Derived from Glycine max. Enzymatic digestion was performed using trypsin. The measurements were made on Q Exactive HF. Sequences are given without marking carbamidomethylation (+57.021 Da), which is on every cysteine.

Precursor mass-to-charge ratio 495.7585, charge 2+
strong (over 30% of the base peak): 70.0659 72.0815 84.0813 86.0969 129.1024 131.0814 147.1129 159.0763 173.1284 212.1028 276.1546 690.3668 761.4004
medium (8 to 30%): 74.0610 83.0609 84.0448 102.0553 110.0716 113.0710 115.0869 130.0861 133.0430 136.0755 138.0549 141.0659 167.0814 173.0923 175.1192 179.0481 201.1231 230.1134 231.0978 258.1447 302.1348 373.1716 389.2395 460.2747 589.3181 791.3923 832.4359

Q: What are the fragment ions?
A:
147.1129 → y1 +K
276.1546 → y2 +E
389.2395 → y3 +I
460.2747 → y4 +A
589.3181 → y5 +E
690.3668 → y6 +T
761.4004 → y7 +A
832.4359 → y8 +A
159.0763 → b2 +AS
230.1134 → b3 +A
129.1024 → y1-H2O
130.0861 → y1-NH3
258.1447 → y2-H2O
141.0659 → b2-H2O
212.1028 → b3-H2O
131.0814 → a2
173.0923 → int AT
231.0978 → int TE
302.1348 → int ATE
373.1716 → int AATE
74.0610 → imm(T)
84.0448 → imm(E-H2O)
84.0813 → imm(K-NH3)
86.0969 → imm(L/I)
102.0553 → imm(E)

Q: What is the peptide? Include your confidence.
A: ASAATEAIEK
Match confidence: confident

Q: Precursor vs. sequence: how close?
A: Theory gives m/z 495.7587; the error is then -0.5 ppm.